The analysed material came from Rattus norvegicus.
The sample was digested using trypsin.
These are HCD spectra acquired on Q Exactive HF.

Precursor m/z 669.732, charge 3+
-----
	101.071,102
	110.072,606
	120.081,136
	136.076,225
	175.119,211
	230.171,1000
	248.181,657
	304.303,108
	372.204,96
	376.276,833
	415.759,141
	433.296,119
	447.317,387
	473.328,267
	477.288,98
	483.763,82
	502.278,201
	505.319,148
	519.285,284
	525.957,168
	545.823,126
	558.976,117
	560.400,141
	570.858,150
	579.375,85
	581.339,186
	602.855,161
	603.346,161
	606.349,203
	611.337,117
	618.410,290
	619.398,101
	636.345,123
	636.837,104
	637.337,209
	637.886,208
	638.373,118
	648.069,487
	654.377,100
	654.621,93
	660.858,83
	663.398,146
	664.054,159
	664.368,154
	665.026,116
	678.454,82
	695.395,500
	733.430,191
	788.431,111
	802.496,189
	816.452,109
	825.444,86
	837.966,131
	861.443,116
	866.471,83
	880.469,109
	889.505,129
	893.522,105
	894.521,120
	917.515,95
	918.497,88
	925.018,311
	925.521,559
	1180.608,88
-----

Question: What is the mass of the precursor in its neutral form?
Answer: The calculation (m/z − 1.00728) × 3 returns 2006.174 Da.

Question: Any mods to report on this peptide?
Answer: Yep: a TMT 6/10/11-plex tag on the N-terminus, a TMT 6/10/11-plex tag on K3, deamidation on N8 and a TMT 6/10/11-plex tag on K11.

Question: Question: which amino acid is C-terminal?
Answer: K, lysine.

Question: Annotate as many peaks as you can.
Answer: {"y1": 376.28, "y2": 505.32, "y3": 618.41, "y4": 733.43, "b3^2": 415.76, "b5^2": 545.82, "b6^2": 581.34, "b7^2": 637.89, "b8^2": 695.40, "b10^2": 816.45, "prec-17^3": 664.05, "imm(Y)": 136.08, "cleaved tag": 230.17}

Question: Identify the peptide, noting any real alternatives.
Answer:
* [TMT6plex]-ENK[TMT6plex]PYALN[Deamidated]LEK[TMT6plex], probability 0.99

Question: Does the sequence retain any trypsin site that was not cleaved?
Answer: Missed sites: 0.

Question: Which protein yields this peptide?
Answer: Secretogranin-2 (Scg2, P10362), residues 133 to 143; it is shared, with other genes numbering 1.